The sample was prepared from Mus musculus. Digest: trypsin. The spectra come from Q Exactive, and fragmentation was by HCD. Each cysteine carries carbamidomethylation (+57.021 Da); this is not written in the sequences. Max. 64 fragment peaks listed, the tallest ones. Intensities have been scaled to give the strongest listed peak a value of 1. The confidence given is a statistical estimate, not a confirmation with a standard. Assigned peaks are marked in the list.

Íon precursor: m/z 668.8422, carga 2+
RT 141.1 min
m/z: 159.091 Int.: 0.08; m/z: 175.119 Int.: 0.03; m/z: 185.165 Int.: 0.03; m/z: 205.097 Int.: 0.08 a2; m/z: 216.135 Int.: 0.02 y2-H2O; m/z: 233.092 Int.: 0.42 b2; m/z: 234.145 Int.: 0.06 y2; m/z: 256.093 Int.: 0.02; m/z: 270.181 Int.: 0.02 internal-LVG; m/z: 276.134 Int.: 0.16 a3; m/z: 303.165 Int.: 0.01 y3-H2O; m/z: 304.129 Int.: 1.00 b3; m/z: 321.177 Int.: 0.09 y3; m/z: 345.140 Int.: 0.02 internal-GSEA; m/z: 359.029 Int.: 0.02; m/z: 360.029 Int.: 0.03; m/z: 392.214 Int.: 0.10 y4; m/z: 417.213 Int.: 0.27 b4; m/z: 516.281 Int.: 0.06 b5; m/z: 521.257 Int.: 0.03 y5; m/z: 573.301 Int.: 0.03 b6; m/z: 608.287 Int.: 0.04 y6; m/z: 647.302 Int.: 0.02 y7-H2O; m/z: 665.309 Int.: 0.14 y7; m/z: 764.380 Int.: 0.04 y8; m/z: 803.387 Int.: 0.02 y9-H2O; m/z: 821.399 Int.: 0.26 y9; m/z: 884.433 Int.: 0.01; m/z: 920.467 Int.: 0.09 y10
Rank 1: [+27.9949]-GFALVGVGSEASSK (confidence 90%)
Precursor mass error: +2.1 ppm
Bond coverage: 11 of 13
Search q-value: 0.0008
Protein: Cleavage and polyadenylation specificity factor subunit 6 (Cpsf6, Q6NVF9)
Protein positions: 125-138
Protein's organism: Mus musculus